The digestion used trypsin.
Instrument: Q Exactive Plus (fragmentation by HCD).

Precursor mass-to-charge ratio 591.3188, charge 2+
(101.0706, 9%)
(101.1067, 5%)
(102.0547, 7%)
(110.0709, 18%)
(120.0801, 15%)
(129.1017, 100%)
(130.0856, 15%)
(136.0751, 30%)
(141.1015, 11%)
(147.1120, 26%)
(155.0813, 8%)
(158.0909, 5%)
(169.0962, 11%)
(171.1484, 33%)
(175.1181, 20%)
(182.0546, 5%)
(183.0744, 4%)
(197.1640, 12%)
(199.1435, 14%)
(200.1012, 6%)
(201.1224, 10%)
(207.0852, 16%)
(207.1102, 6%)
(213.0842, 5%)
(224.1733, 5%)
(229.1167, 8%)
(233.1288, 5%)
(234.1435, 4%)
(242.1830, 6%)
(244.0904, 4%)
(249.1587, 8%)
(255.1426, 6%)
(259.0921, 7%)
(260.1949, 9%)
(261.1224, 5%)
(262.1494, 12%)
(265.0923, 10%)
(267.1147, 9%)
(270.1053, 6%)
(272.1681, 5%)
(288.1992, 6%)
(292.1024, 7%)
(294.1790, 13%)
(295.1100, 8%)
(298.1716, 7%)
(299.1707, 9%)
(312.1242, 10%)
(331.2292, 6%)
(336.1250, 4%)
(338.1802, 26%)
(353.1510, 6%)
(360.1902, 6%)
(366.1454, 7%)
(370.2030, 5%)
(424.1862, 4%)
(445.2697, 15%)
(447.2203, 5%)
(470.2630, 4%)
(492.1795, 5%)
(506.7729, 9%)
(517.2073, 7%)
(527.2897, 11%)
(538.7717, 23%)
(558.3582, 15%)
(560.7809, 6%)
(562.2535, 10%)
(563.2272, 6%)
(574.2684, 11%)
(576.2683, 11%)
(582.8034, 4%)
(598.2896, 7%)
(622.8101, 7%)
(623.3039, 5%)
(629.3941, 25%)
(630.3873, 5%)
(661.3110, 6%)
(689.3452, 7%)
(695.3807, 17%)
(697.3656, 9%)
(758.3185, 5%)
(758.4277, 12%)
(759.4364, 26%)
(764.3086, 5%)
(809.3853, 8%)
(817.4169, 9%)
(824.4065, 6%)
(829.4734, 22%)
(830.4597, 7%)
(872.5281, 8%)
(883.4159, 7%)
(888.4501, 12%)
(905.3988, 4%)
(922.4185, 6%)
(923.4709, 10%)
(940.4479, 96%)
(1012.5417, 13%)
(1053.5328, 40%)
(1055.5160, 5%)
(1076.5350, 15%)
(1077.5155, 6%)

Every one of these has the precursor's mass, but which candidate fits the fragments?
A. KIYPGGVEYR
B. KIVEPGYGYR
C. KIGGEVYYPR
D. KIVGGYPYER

Best fit: C
b and y ions matched in the spectrum: 6 for A, 5 for B, 8 for C and 4 for D.

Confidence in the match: firm, 99%
Annotated peaks: a1 101.11, imm E 102.05, imm Y 136.08, y1-NH3 158.09, y1 175.12, b2-H2O 224.17, b2 242.18, int(GGE) 244.09, y2-NH3 255.14, y2 272.17, int(YYP) 424.19, b8-NH3 2+ 447.22, parent-NH3 2+ 582.80, y4 598.29, y5 697.37, y6-NH3 809.39, y7 883.42, y8-H2O 922.42, y8 940.45, y9 1053.53